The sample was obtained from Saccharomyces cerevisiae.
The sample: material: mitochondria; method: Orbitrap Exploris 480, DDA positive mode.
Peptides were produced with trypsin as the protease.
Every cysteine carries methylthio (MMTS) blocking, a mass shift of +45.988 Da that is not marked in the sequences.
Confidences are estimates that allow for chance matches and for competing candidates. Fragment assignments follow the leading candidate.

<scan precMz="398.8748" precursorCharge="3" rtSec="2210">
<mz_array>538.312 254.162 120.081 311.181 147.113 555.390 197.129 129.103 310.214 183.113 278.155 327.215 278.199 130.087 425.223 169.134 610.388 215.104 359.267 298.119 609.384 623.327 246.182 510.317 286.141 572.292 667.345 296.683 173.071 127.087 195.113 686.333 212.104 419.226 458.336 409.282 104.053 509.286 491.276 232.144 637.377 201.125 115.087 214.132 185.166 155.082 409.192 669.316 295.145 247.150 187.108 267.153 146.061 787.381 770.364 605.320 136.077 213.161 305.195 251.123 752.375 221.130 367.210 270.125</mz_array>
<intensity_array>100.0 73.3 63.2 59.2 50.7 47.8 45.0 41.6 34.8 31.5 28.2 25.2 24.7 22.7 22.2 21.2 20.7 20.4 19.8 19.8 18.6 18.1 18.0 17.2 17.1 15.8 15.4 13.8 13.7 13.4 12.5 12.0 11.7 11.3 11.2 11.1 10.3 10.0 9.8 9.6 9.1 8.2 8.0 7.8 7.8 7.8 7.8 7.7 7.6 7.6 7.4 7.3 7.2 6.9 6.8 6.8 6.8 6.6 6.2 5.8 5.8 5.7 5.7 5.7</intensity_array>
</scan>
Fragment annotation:
ion	m/z
M immonium	104.05
F immonium	120.08
y1-H2O	129.10
y1-NH3	130.09
y1	147.11
b2	254.16
y2	278.16
b3	311.18
internal NFF	409.19
y3	425.22
b5-H2O	491.28
b5	509.29
y4	572.29
b6-H2O	605.32
b6	623.33
y5-NH3	669.32
y5	686.33
y6-NH3	770.36
y6	787.38
Sequence: RPGPTNFFMK
How sure: secure
Formula: C55H83N15O13S
Calculated mass: 1193.6015 Da
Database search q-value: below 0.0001
Precursor neutral mass: 1193.603 Da
Stretches of unproven order: R1-P2